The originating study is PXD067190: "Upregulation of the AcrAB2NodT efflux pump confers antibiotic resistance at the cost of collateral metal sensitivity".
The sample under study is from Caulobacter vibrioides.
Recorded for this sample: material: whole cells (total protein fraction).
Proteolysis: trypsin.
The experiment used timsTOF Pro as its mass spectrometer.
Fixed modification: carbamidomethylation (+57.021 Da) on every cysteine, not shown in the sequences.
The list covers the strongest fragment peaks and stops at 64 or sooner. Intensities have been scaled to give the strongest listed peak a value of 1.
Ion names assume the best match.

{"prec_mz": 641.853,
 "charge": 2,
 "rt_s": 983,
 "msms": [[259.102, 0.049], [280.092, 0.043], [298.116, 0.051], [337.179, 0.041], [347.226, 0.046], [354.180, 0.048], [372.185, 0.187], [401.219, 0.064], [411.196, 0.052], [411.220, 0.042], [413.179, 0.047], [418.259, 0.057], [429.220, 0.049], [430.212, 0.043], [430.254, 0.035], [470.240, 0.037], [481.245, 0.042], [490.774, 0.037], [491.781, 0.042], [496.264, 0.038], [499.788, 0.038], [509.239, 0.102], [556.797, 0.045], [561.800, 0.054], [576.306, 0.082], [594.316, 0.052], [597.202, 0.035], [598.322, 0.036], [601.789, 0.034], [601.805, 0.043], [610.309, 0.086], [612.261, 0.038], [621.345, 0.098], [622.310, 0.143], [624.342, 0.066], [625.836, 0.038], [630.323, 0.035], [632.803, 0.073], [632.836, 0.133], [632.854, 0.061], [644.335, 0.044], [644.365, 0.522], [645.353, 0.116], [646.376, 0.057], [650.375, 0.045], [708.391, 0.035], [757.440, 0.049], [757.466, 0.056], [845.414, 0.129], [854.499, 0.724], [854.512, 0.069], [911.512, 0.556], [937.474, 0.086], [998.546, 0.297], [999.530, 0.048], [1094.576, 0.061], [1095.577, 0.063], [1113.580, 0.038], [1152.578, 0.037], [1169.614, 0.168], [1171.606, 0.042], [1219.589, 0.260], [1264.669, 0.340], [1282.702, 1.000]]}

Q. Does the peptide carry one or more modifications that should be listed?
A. Modifications to report: none.

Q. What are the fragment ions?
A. internal GNS at 259.10 | y3 at 347.23 | b4-H2O at 354.18 | b4 at 372.19 | b5-H2O at 411.20 | internal LPEA at 411.22 | y4 at 418.26 | y10-H2O++ at 490.77 | b6-NH3 at 509.24 | y11++ at 556.80 | y12-H2O++ at 576.31 | b7-NH3 at 622.31 | precursor-H2O++ at 632.85 | y6 at 644.37 | y7 at 757.44 | y8 at 854.50 | y9 at 911.51 | y10 at 998.55 | y11-H2O at 1094.58 | y11-NH3 at 1095.58 | y12-NH3 at 1152.58 | y12 at 1169.61

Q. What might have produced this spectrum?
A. IGNSGPLPEAISK
ID confidence: confident
Other contenders: -

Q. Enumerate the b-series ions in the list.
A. b4.

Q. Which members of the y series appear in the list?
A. y3, y4, y6, y7, y8, y9, y10, y11 and y12.

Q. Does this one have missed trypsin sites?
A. Zero missed sites.

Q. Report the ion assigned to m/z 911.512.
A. Peak at m/z 911.512, assigned y9: the last 9 residues (GPLPEAISK), charge 1+.